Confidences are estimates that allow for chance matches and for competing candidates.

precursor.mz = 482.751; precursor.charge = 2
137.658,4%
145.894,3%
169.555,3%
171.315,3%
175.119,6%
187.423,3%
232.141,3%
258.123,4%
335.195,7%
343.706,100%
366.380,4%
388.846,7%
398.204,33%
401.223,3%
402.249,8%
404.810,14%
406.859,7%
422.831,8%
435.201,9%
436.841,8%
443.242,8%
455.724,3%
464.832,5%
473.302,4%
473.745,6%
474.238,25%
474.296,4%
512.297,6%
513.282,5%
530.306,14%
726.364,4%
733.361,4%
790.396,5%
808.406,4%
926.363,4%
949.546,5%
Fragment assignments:
175.119 → y1
232.141 → y2
402.249 → y4
530.306 → y5
343.706 → y6(2+)
401.223 → y7(2+)
435.201 → b3
733.361 → b6
790.396 → b7
513.282 → y5-NH3
335.195 → y6-NH3(2+)
473.745 → precursor-H2O(2+)
474.238 → precursor-NH3(2+)
Call: YDRQGIGR
Confidence: almost certain
Mods: none
Matched intensity: 57%
Backbone bonds with an ion: 6 of 7
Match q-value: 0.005
From protein: COP9 signalosome complex subunit 6 (COPS6, Q7L5N1)
Residues: 313-320
Species: Homo sapiens
Residues the ladder does not order: G5-I6

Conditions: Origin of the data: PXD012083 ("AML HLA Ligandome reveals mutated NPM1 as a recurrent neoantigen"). The material is from Homo sapiens. Recorded for this sample: material: peripheral blood mononuclear cells; clinical group: acute myeloid leukemia; extract: HLA-bound peptides (immunoprecipitation). Sample preparation did not include digestion with a protease. Method used for fragmentation: CID.